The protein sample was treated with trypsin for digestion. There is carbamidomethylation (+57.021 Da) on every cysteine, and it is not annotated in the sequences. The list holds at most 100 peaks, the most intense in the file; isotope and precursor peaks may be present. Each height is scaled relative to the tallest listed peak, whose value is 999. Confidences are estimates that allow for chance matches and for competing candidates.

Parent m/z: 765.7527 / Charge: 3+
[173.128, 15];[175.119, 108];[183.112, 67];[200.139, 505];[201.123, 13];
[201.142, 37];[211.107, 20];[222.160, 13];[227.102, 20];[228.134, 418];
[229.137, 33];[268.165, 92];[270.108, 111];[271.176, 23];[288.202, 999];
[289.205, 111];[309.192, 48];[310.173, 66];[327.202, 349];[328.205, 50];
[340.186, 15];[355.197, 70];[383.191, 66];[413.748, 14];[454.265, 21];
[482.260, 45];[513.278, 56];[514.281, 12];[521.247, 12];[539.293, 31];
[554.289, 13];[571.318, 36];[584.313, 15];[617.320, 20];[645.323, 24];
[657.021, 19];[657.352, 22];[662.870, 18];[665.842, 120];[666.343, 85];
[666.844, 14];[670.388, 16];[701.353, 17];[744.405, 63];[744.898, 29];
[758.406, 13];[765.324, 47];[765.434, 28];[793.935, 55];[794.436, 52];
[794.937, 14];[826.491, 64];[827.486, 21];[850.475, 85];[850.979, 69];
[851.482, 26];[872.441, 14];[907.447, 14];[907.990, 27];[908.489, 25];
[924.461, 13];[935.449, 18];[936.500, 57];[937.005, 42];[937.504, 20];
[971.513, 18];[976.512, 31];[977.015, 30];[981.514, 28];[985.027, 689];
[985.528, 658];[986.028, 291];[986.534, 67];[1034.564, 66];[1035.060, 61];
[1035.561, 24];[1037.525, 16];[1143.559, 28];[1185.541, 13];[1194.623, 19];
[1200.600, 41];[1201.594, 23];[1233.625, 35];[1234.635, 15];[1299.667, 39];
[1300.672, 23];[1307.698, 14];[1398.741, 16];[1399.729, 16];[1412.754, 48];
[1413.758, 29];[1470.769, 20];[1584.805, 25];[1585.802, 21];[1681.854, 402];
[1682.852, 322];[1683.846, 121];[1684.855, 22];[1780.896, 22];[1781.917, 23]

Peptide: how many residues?
21 residues.

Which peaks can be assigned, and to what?
mz,ion
175.119,y1
288.202,y2
571.318,y5
670.388,y6
826.491,y7
413.748,y7^2
662.870,y12^2
744.405,y13^2
793.935,y14^2
850.475,y15^2
907.990,y16^2
936.500,y17^2
985.027,y18^2
657.021,y18^3
1034.564,y19^2
228.134,b2
327.202,b3
971.513,b9
271.176,y2-17
554.289,y5-17
981.514,y9-17
1194.623,y11-17
1307.698,y12-17
1470.769,y13-17
976.512,y18-17^2
211.107,b2-17
309.192,b3-18
310.173,b3-17
200.139,a2
268.165,internal VPA
270.108,internal PGD
383.191,internal PGDI
482.260,internal PGDIV
645.323,internal PGDIVY
201.142,a2+i
229.137,b2+i
289.205,y2+i
328.205,b3+i
657.352,y18^3+i
794.436,y14^2+i
794.937,y14^2+2i
850.979,y15^2+i
851.482,y15^2+2i
908.489,y16^2+i
937.005,y17^2+i
937.504,y17^2+2i
977.015,y18-17^2+i
985.528,y18^2+i
986.028,y18^2+2i
986.534,y18^2+3i
1035.060,y19^2+i
1035.561,y19^2+2i

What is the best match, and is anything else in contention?
#1 NLVPGDIVYLNVGDRVPADIR 99%